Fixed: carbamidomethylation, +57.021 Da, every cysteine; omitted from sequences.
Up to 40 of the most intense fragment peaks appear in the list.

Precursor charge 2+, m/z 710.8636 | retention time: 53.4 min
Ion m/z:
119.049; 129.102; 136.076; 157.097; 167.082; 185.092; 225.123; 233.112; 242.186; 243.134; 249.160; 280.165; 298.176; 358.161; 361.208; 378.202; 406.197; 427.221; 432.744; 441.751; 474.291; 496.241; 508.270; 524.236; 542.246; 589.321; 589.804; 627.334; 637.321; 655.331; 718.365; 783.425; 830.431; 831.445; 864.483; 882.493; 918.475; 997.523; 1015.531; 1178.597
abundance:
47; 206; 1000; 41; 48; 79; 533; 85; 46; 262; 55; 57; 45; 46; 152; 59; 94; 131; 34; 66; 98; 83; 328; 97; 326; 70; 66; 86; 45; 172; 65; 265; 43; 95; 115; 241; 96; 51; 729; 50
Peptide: (+42.01)-SLYPSLEDLKVD
Probability: 0.99
Mods: acetylation on the N-terminus
Molecular formula: C64H101N13O23
Monoisotopic mass: 1419.7133 Da
Explained intensity: 78%
Bonds covered: 9 of 11
Neutral mass: 1419.713 Da
Order not fixed by the main ion series: S1-L2, V11-D12
Fragment annotation: 136.08 -> imm(Y) | 157.10 -> PS-CO internal | 167.08 -> PS-H2O internal | 185.09 -> PS internal | 225.12 -> b2-H2O | 233.11 -> y2 | 242.19 -> LK internal | 243.13 -> b2 | 280.17 -> PSL-H2O internal | 298.18 -> PSL internal | 358.16 -> LED internal | 361.21 -> y3 | 378.20 -> a3 | 406.20 -> b3 | 427.22 -> PSLE internal | 474.29 -> y4 | 508.27 -> y9++ | 542.25 -> PSLED internal | 589.32 -> y5 | 589.80 -> y10++ | 655.33 -> PSLEDL internal | 718.37 -> y6 | 831.45 -> y7 | 918.48 -> y8 | 997.52 -> y9-H2O | 1015.53 -> y9 | 1178.60 -> y10

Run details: Taxonomy: Homo sapiens. The experiment used HCD for fragmentation.